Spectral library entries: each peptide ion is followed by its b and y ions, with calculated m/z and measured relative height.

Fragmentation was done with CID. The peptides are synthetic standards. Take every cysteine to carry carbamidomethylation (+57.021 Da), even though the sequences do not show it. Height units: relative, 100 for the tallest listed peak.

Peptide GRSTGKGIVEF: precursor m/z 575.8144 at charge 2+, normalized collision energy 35
[166.086,9] (y_1);
[214.130,8] (b_2);
[230.119,2] (b_5++);
[294.167,13] (b_6++);
[295.129,11] (y_2);
[301.162,4] (b_3);
[322.677,5] (b_7++);
[375.213,7] (y_7++);
[379.219,20] (b_8++);
[394.197,14] (y_3);
[402.210,9] (b_4);
[425.737,8] (y_8++);
[428.754,67] (b_9++);
[459.231,14] (b_5);
[469.253,6] (y_9++);
[493.275,86] (b_10++);
[507.281,6] (y_4);
[547.304,11] (y_10++);
[564.303,28] (y_5);
[587.326,55] (b_6);
[644.347,15] (b_7);
[692.398,8] (y_6);
[749.419,49] (y_7);
[757.432,96] (b_8);
[850.467,2] (y_8);
[856.500,100] (b_9);
[937.499,9] (y_9);
[985.543,7] (b_10)

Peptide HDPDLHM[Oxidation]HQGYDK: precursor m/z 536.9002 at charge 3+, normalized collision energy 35
[213.105,3] (y_3++);
[253.093,29] (b_2);
[262.140,2] (y_2);
[358.162,6] (b_6++);
[374.175,1] (y_6++);
[425.203,6] (y_3);
[431.679,5] (b_7++);
[447.692,3] (y_7++);
[465.173,40] (b_4);
[482.225,5] (y_4);
[500.209,21] (b_8++);
[516.222,100] (y_8++);
[564.238,7] (b_9++);
[572.764,57] (y_9++);
[578.257,4] (b_5);
[592.749,1] (b_10++);
[610.283,4] (y_5);
[630.277,36] (y_10++);
[674.280,3] (b_11++);
[678.804,64] (y_11++);
[715.316,3] (b_6);
[731.794,14] (b_12++);
[736.317,18] (y_12++);
[747.342,8] (y_6);
[894.377,5] (y_7);
[999.410,1] (b_8)

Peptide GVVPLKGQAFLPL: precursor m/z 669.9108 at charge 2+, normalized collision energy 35
[229.155,35] (y_2);
[256.166,3] (b_3);
[342.239,8] (y_3);
[466.302,2] (b_5);
[489.307,1] (y_4);
[499.295,3] (b_10++);
[542.332,73] (y_10++);
[555.837,9] (b_11++);
[560.344,4] (y_5);
[591.866,13] (y_11++);
[594.397,4] (b_6);
[604.364,4] (b_12++);
[641.400,6] (y_12++);
[651.419,8] (b_7);
[688.403,3] (y_6);
[745.424,4] (y_7);
[779.477,3] (b_8);
[850.515,4] (b_9);
[873.519,2] (y_8);
[997.583,15] (b_10);
[1083.656,15] (y_10);
[1110.667,100] (b_11)

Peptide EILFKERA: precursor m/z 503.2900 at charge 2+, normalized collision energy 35
[243.134,28] (b_2);
[246.156,17] (y_2);
[325.685,18] (y_5++);
[356.218,11] (b_3);
[375.199,33] (y_3);
[382.227,100] (y_6++);
[438.769,47] (y_7++);
[458.766,52] (b_7++);
[631.381,1] (b_5);
[650.362,72] (y_5);
[760.424,5] (b_6);
[763.446,58] (y_6);
[876.530,2] (y_7)